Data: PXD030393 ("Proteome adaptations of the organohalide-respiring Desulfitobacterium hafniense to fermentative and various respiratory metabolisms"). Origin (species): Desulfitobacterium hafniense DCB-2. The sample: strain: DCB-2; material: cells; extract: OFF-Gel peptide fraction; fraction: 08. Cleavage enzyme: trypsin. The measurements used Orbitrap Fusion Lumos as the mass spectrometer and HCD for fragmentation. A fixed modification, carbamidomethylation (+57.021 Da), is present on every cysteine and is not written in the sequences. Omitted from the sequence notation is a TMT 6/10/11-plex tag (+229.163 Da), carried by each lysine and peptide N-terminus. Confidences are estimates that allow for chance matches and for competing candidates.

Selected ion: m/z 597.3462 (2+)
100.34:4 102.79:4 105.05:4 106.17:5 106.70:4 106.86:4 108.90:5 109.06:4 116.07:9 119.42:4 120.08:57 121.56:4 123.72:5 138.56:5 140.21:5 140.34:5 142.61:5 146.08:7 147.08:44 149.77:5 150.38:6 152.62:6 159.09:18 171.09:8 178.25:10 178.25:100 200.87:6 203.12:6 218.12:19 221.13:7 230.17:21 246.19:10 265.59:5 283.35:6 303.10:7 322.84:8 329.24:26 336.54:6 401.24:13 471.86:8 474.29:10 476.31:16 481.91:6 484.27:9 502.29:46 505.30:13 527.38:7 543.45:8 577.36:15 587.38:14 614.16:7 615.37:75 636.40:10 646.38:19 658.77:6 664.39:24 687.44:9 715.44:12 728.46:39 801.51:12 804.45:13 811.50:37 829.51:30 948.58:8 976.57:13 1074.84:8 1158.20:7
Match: GNTLLTFAQ, probability 99%
Mods: only the fixed ones; Calculated mass: 1192.6655 Da; Precursor error: +10.4 ppm; Matched intensity: 47%; Organism: Desulfitobacterium hafniense; Cleavage: one end was not made by the enzyme; Stretches of unproven order: G1-N2
Peak annotations: 120.08 immonium F; 147.08 y1; 218.12 y2; 230.17 intact tag; 401.24 b2; 474.29 a3; 484.27 b3-H2O; 502.29 b3; 587.38 a4; 615.37 b4; 728.46 b5; 801.51 a6; 811.50 b6-H2O; 829.51 b6; 948.58 a7; 976.57 b7